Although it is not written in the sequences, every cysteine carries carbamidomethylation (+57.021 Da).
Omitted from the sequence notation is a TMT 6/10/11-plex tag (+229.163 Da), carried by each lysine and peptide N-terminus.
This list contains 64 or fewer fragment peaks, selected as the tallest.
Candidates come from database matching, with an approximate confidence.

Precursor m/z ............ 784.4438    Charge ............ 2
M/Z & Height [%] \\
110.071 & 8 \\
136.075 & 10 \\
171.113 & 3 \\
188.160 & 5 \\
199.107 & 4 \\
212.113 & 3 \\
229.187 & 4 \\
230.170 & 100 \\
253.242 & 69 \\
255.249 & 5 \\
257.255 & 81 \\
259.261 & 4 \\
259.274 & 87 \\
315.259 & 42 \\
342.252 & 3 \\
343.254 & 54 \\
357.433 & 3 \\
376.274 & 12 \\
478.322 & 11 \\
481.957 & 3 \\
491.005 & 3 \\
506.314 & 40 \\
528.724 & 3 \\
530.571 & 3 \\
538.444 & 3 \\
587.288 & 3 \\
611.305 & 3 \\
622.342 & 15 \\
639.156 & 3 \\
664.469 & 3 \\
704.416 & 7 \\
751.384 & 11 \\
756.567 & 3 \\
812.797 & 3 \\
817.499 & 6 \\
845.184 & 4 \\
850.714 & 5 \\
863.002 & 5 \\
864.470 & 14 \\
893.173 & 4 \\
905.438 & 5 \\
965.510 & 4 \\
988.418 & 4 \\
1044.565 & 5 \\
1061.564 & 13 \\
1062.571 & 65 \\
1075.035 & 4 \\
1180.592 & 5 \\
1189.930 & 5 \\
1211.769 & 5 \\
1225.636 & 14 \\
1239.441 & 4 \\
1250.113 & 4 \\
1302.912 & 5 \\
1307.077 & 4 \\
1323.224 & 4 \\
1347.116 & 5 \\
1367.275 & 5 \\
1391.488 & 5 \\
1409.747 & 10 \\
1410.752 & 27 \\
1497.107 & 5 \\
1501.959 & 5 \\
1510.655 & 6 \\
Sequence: LYPTLEDMK (99%)
PTMs: only the fixed ones; Elemental formula: C66[13C]8H120N12[15N]2O20S; Mass error: -0.2 ppm; Share of listed intensity explained: 48%; Bonds covered: 8 of 8; From protein: Syntenin-1 (MGAL_10B005038, A0A8B6GFB3); Residues: 4-12; Organism: Mytilus galloprovincialis; Residues the ladder does not order: none
Interpreted peaks: 376.27 is y1, 622.34 is y3, 751.38 is y4, 864.47 is y5, 965.51 is y6, 1062.57 is y7, 1225.64 is y8, 343.25 is b1, 506.31 is b2, 704.42 is b4, 817.50 is b5, 1061.56 is b7, 1044.57 is y7-H2O, 315.26 is a1, 478.32 is a2, 136.08 is imm. Y, 230.17 is tag ion

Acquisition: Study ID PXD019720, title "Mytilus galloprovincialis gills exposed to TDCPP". Organism: Mytilus galloprovincialis. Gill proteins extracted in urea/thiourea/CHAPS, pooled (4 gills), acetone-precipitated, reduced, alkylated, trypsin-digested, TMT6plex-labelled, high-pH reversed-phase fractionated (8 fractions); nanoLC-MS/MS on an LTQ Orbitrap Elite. Recorded for this sample: run type: fraction series; material: gills; mixed conditions: control, solvent control (acetone) and TDCPP 10 µg/L at 7 and 28 days; extract: high pH reversed-phase peptide fraction; fraction: fraction 5. The peptides result from digestion with trypsin. Data acquired on LTQ Orbitrap Elite.